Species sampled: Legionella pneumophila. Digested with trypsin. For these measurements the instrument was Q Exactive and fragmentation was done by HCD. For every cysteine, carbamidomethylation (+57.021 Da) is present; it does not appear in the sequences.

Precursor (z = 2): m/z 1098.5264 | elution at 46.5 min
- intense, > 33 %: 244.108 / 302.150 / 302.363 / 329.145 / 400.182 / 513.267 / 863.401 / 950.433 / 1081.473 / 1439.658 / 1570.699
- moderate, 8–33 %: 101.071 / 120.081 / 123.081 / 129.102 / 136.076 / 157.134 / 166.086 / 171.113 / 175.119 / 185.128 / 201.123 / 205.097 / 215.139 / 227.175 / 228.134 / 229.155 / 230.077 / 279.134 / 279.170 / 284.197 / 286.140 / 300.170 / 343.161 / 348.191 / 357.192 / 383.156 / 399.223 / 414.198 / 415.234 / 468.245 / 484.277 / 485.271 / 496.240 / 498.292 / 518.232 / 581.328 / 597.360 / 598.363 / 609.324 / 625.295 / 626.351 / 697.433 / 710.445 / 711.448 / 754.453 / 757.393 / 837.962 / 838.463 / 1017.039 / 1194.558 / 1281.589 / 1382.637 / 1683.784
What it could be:
1. NDVAILMGTSLMSPTFNNDR, tentative
2. NDVAILMGTSIMSPTFNNDR, tentative
Mass alone cannot separate the I and L versions.
Measured neutral mass: 2195.038 Da
Matched peaks (top candidate):
m/z 175.12: y1
m/z 518.23: y4
m/z 863.40: y7
m/z 950.43: y8
m/z 1081.47: y9
m/z 1194.56: y10
m/z 1281.59: y11
m/z 1382.64: y12
m/z 1439.66: y13
m/z 1570.70: y14
m/z 1683.78: y15
m/z 230.08: b2
m/z 329.15: b3
m/z 400.18: b4
m/z 513.27: b5
m/z 626.35: b6
m/z 757.39: b7
m/z 383.16: b4-NH3
m/z 496.24: b5-NH3
m/z 609.32: b6-NH3
m/z 485.27: a5
m/z 157.13: internal AI-CO
m/z 171.11: internal VA
m/z 185.13: internal AI
m/z 201.12: internal SL
m/z 227.18: internal IL
m/z 284.20: internal VAI
m/z 286.14: internal DVA
m/z 399.22: internal DVAI
m/z 120.08: imm F